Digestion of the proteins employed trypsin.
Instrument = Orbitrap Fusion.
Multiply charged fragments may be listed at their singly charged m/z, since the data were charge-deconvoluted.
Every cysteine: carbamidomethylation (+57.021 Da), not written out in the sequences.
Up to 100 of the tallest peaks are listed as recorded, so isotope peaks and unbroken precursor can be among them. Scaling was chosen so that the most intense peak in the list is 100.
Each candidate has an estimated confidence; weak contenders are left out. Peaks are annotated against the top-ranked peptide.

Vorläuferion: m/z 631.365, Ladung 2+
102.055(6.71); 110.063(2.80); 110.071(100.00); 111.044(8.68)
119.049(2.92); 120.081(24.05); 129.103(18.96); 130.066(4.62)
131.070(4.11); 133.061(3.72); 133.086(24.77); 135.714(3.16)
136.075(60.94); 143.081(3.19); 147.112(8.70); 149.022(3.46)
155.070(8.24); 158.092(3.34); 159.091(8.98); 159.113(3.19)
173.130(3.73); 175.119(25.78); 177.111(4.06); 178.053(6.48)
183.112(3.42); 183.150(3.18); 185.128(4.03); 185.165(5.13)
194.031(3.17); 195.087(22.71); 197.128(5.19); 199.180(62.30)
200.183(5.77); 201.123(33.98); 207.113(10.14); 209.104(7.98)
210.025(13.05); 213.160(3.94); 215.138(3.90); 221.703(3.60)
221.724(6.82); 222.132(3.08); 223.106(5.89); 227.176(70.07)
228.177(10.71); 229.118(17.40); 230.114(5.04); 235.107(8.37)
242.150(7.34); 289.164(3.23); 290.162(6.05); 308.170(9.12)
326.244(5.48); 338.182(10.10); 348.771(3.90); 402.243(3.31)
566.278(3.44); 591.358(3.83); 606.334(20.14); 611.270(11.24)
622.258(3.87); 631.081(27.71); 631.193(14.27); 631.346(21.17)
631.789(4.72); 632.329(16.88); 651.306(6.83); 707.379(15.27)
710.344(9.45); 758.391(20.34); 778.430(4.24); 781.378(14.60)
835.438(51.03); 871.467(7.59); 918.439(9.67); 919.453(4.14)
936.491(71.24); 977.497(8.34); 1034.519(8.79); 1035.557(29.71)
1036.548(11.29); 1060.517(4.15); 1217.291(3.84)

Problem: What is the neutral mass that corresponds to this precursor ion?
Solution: First m/z − 1.00728, then × 2: 1260.715 Da.

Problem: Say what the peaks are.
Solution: Imm-F 120.08; y1-NH3 158.09; y1 175.12; a2 199.18; a2 isotope 200.18; b2 227.18; b2 isotope 228.18; int(TGA) 230.11; y3 289.16; b3 326.24; y4 402.24; y6 606.33; y7 707.38; y8 778.43; y9 835.44; y10 936.49; y11 1035.56

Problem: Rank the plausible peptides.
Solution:
* ILVTGATGFIGGR (confident)

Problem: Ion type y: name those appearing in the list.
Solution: y1, y3, y4, y6, y7, y8, y9, y10 and y11.

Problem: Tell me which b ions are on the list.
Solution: b2 and b3.

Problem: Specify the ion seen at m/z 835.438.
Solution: You are looking at y9 at m/z 835.438, which corresponds to the last 9 residues (GATGFIGGR), charge 1+.